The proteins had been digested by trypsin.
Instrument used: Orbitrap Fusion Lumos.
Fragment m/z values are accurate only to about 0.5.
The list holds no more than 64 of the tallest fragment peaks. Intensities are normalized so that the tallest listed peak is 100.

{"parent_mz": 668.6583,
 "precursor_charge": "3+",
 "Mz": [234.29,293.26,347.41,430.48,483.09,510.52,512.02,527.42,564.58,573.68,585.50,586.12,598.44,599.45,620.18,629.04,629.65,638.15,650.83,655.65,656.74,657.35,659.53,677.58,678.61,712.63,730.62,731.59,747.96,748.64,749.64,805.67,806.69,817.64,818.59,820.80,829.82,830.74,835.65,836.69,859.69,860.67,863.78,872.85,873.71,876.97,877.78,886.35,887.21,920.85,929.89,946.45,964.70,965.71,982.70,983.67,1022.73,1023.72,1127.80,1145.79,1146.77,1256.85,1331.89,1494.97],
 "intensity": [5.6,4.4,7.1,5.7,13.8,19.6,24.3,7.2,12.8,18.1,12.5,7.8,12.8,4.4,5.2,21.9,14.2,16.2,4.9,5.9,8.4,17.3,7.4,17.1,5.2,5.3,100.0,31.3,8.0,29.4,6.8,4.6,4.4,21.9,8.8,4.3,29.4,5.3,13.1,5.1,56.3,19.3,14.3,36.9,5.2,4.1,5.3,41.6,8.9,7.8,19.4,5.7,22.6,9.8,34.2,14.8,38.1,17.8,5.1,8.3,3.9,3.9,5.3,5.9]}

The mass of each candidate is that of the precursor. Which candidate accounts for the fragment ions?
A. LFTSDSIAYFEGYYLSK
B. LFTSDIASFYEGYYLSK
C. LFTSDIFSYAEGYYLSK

B, sequence LFTSDIASFYEGYYLSK. Tally of matched b and y ions: 15 for A, 20 for B and 12 for C.

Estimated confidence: almost certain
Identified fragments:
ion	m/z
y2	234.29
y3	347.41
y4	510.52
y6	730.62
y7	859.69
y7(2+)	430.48
y8	1022.73
y8(2+)	512.02
y9(2+)	585.50
y15(2+)	872.85
b6	677.58
b7	748.64
b8	835.65
b9	982.70
b10	1145.79
b10(2+)	573.68
b11(2+)	638.15
b12	1331.89
b13	1494.97
b13(2+)	747.96
b14(2+)	829.82
b15(2+)	886.35
b16(2+)	929.89
y10-H2O(2+)	620.18
y15-H2O(2+)	863.78
b6-H2O	659.53
b8-H2O	817.64
b9-H2O	964.70
b9-H2O(2+)	483.09
b10-H2O	1127.80
b14-H2O(2+)	820.80
b16-H2O(2+)	920.85
b5 or b10-H2O(2+)	564.58
y10(2+) or b11-H2O(2+)	629.04
b6 13C	678.61
y6 13C	731.59
b7 13C	749.64
b8-H2O 13C	818.59
b8 13C	836.69
y7 13C	860.67
b9-H2O 13C	965.71
b9 13C	983.67
y8 13C	1023.72
b10 13C	1146.77